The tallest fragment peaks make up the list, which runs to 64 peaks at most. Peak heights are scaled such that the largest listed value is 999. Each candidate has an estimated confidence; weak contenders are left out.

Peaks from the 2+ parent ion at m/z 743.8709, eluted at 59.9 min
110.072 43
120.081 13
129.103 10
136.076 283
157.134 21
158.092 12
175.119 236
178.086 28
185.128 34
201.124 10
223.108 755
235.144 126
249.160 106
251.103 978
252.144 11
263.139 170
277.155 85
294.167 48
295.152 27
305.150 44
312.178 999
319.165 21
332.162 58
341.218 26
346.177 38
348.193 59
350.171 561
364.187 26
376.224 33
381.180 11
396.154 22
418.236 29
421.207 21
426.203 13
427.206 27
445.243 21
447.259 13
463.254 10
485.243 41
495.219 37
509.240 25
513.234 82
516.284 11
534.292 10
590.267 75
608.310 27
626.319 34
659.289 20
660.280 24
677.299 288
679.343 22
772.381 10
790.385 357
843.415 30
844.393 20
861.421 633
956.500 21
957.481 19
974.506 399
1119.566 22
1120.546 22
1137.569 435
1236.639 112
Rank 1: SYVYLALSYDHR, very high
Modifications: none
Theoretical neutral mass: 1485.7252 Da
Precursor error: +1.4 ppm
Intensity explained: 95%
Cleavages seen: 10 of 11
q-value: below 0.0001
Residues the ladder does not order: S1-Y2
Assigned peaks:
y(2): 312.178
b(2): 251.103
a(2): 223.108
y(7): 861.421
b(3): 350.171
y(9): 1137.569
y(8): 974.506
y(6): 790.385
y(5): 677.299
Y immonium: 136.076
y(1): 175.119
internal YV: 263.139
internal YV-CO: 235.144
y(10): 1236.639
internal YL-CO: 249.160
internal YL: 277.155
b(4): 513.234
y(4): 590.267
internal YLA: 348.193
b(3)-H2O: 332.162
y(2)-H2O: 294.167
H immonium: 110.072
internal LSY-H2O: 346.177
b(4)-H2O: 495.219
internal LA: 185.128
b(5): 626.319
internal VYL: 376.224
y(7)-H2O: 843.415
y(2)-NH3: 295.152
b(5)-H2O: 608.310
y(3): 427.206
internal LSY: 364.187
y(5)-NH3: 660.280
y(9)-NH3: 1120.546
y(9)-H2O: 1119.566
b(6)-H2O: 679.343
internal LA-CO: 157.134
y(8)-H2O: 956.500
y(5)-H2O: 659.289
y(7)-NH3: 844.393
y(8)-NH3: 957.481
internal VYLA: 447.259
internal YVY: 426.203
y(1)-NH3: 158.092
internal LS: 201.124
y(6)-H2O: 772.381

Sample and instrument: The sample was taken from Microbacterium sp. Recorded for this sample: strain: HG3. Digestion enzyme: trypsin. The spectra were recorded on Q Exactive HF.